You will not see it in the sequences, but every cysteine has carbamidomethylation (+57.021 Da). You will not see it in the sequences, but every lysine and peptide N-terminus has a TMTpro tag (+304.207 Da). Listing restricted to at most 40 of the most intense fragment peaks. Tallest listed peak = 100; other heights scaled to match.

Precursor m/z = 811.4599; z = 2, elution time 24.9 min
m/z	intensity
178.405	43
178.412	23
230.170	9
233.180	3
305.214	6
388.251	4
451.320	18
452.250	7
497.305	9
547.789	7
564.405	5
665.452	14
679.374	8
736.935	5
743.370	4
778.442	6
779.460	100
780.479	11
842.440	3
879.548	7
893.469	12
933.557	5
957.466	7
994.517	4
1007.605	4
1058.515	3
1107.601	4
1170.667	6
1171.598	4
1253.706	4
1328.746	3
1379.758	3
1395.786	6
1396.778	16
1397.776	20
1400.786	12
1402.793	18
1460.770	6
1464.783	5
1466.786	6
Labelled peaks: 451.320 = y1, 564.405 = y2, 665.452 = y3, 780.479 = y4, 879.548 = y5, 1007.605 = y6, 1170.667 = y7, 452.250 = b1, 743.370 = b3, 842.440 = b4, 957.466 = b5, 1058.515 = b6, 1171.598 = b7, 679.374 = b3-CH4SO, 778.442 = b4-CH4SO, 893.469 = b5-CH4SO, 994.517 = b6-CH4SO, 1107.601 = b7-CH4SO, 779.460 = p-CH4SO++, 305.214 = tag ion
Matches: {"M[+15.9949]YQVDTLK": "99%"}
Formula: C60[13C]14H122N12[15N]4O21S; Precursor mass error: +0.6 ppm; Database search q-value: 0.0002; Protein match: Leucine-rich repeat flightless-interacting protein 1 (LRRFIP1, Q32MZ4); Specificity: one end was not made by the enzyme

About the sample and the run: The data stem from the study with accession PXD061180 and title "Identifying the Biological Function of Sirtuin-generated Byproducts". The sample originates from Homo sapiens. Sample details: strain: HCT116; material: cell lysate; extract: soluble fraction after 48-58 °C heat gradient; multiplexed treatments: water control, O-acetyl-ADP-ribose, ADP-ribose, nicotinamide, NAD, AMP (1 mM each). Enzyme: trypsin. Tandem mass spectra were obtained on Orbitrap Fusion Lumos by means of HCD fragmentation.